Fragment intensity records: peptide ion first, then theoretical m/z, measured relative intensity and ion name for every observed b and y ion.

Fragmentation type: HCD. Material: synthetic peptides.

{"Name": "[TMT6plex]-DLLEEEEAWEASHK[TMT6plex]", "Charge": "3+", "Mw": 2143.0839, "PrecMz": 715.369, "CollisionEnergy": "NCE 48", "mz": [257.171,300.687,336.206,345.197,376.276,458.281,513.335,571.365,600.367,671.404,700.408,800.446,829.450,958.493,986.526,1087.536,1158.573], "intensity": [32,10,3,67,100,72,34,67,24,19,72,8,52,34,2,23,8], "assignment": ["y2 2+","y3 2+","y4 2+","b1","y1","b2","y2","b3","y3","y4","b4","y5","b5","b6","y6","b7","b8"]}

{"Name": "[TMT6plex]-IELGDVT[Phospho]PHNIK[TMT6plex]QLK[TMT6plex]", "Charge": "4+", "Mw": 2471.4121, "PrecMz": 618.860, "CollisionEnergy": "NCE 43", "mz": [343.254,376.276,446.959,472.297,479.310,487.842,489.360,544.384,585.381,601.405,617.418,642.402,669.935,718.461,757.429,856.498,974.676], "intensity": [48,61,15,49,6,30,26,31,20,71,17,23,35,17,100,7,4], "assignment": ["b1","y1","y7 3+","b2","y8 3+","y4 2+","y2","y5 2+","b3","y6 2+","y3","b4","y7 2+","y8 2+","b5","b6","y4"]}

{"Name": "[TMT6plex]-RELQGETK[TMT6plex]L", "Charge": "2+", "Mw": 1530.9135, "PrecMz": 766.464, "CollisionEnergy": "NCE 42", "mz": [386.271,489.360,515.314,590.407,628.398,700.917,756.457,776.472,904.530,942.521,1017.614], "intensity": [100,41,54,85,35,78,28,65,30,80,37], "assignment": ["b1","y2","b2","y3","b3","b8 2+","b4","y5","y6","b6","y7"]}

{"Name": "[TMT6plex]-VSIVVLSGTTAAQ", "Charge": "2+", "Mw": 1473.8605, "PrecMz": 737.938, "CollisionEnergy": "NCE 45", "mz": [147.076,218.114,329.239,416.271,529.355,628.423,727.492,840.576,927.608,984.629], "intensity": [27,10,15,27,56,100,68,15,3,1], "assignment": ["y1","y2","b1","b2","b3","b4","b5","b6","b7","b8"]}

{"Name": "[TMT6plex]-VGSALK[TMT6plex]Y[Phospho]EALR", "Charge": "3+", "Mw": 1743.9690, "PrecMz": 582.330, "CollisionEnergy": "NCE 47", "mz": [175.119,288.203,329.239,359.240,386.260,473.292,488.283,507.839,544.329,629.354,657.413,693.875,708.876,729.394,731.312,785.936], "intensity": [100,15,23,31,16,22,6,38,31,4,14,11,2,2,5,2], "assignment": ["y1","y2","b1","y3","b2","b3","y4","b6 2+","b4","b7 2+","b5","b8 2+","y10 2+","b9 2+","y5","b10 2+"]}

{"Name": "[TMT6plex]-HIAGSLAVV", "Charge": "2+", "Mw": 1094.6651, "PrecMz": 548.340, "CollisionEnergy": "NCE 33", "mz": [118.086,217.155,288.192,304.690,348.206,367.229,404.748,440.266,480.313,489.800,551.350,608.372,695.404,808.488,879.525,978.593], "intensity": [5,33,2,12,96,12,100,81,12,4,12,9,55,31,78,6], "assignment": ["y1","y2","y3","b4 2+","b5 2+","b1","b6 2+","b7 2+","b2","b8 2+","b3","b4","b5","b6","b7","b8"]}

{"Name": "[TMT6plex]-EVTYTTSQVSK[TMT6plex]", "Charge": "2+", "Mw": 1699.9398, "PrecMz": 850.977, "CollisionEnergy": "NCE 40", "mz": [359.213,376.276,458.281,463.308,559.329,562.376,690.435,722.392,777.467,823.440,878.514,924.488,979.562,1011.520,1139.578,1142.625,1238.647,1243.673,1342.742], "intensity": [100,37,47,52,44,31,9,27,16,27,16,10,16,7,11,6,6,11,6], "assignment": ["b1","y1","b2","y2","b3","y3","y4","b4","y5","b5","y6","b6","y7","b7","b8","y8","b9","y9","y10"]}

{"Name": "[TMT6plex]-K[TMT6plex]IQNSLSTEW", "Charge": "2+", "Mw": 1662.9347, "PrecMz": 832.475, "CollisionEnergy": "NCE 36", "mz": [205.097,334.140,515.326,571.869,587.428,615.385,665.908,700.512,730.430,828.571,942.614,1029.646,1142.730,1229.762,1330.809,1459.852], "intensity": [16,2,100,56,32,61,18,13,19,13,21,22,11,10,3,2], "assignment": ["y1","y2","b5 2+","b6 2+","b1","b7 2+","b8 2+","b2","b9 2+","b3","b4","b5","b6","b7","b8","b9"]}